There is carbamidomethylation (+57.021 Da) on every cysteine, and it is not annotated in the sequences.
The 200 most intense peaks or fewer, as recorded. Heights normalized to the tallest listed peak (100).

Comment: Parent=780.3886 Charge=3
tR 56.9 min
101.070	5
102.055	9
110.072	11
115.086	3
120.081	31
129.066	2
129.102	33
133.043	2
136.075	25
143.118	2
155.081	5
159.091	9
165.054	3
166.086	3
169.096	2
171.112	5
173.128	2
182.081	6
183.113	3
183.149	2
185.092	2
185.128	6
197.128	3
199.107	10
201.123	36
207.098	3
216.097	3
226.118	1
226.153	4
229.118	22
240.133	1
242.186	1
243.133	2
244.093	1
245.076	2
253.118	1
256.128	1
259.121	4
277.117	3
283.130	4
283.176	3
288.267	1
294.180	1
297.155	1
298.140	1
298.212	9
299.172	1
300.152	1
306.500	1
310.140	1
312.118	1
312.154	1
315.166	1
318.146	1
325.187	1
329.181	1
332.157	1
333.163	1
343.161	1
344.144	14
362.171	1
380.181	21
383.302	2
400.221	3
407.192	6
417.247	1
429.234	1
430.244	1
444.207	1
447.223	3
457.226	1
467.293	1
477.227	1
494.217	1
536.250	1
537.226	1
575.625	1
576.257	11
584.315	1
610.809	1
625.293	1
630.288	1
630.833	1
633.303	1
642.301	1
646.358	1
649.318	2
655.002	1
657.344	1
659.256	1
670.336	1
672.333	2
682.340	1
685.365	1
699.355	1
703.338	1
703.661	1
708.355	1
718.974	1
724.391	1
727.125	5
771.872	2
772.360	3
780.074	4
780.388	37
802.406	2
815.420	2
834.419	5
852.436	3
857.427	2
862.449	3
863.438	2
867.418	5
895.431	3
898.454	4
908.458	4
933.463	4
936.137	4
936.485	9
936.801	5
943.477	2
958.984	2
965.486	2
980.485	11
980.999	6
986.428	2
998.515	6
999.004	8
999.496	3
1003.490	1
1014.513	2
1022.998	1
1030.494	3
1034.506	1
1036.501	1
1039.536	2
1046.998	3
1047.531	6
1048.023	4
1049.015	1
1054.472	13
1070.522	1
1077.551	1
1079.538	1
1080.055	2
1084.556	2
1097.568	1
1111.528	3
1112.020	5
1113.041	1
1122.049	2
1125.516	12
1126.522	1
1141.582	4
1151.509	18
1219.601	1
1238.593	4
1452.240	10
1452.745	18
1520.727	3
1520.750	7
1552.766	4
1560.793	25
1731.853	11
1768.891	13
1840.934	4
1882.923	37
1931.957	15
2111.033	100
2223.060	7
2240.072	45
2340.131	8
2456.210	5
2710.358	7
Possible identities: {"VEDLNTFGPKIAGMCRGIPTY": "near certain, 98%"}
Mods: only the fixed ones
Elemental formula: C103H163N27O31S2
Monoisotopic mass: 2338.1450 Da
Precursor error: -0.4 ppm
Matched intensity: 57%
Bonds covered: 14 of 20
Neutral mass: 2338.144 Da
Order taken from the database: G8-K10, G13-R16, G17-I18
Fragment matches:
- 101.070: internal-AG-CO
- 102.055: immonium E
- 120.081: immonium F
- 129.066: internal-AG
- 133.043: immonium C(cam)
- 136.075: immonium Y
- 143.118: internal-GI-CO
- 155.081: internal-GP
- 171.112: internal-GI
- 182.081: y1+
- 185.128: internal-IA
- 199.107: internal-PT
- 201.123: a2+
- 216.097: internal-NT
- 226.153: internal-PK
- 229.118: b2+
- 242.186: internal-KI
- 245.076: internal-ED
- 283.130: y2+
- 283.176: internal-GPK
- 329.181: internal-LNT
- 343.161: internal-DLN
- 344.144: b3+
- 362.171: y3-H2O+
- 380.181: y3+
- 429.234: a4+
- 430.244: internal-FGPK
- 444.207: internal-DLNT
- 457.226: b4+
- 467.293: internal-PKIAG
- 610.809: y11-H2O++
- 780.388: precursor+++
- 834.419: y15++
- 895.431: b16++
- 933.463: y17-NH3++
- 980.485: b18++
- 998.515: y18++
- 1046.998: y19-H2O++
- 1054.472: y9+
- 1070.522: b20-H2O++
- 1079.538: b20++
- 1111.528: y20-H2O++
- 1112.020: y20-NH3++
- 1125.516: y10+
- 1126.522: y10+ isotope
- 1238.593: y11+
- 1520.750: y14+
- 1768.891: y16+
- 1882.923: y17+
- 2111.033: y19+
- 2223.060: y20-NH3+
- 2240.072: y20+

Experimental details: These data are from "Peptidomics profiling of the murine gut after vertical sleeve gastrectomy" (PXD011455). The analysed material came from Mus musculus. The sample: extract: 80% acetonitrile supernatant, HLB solid phase extraction, reduced and alkylated peptides. No enzymatic digestion preceded the measurement of these peptides. What were the spectra measured on? Q Exactive.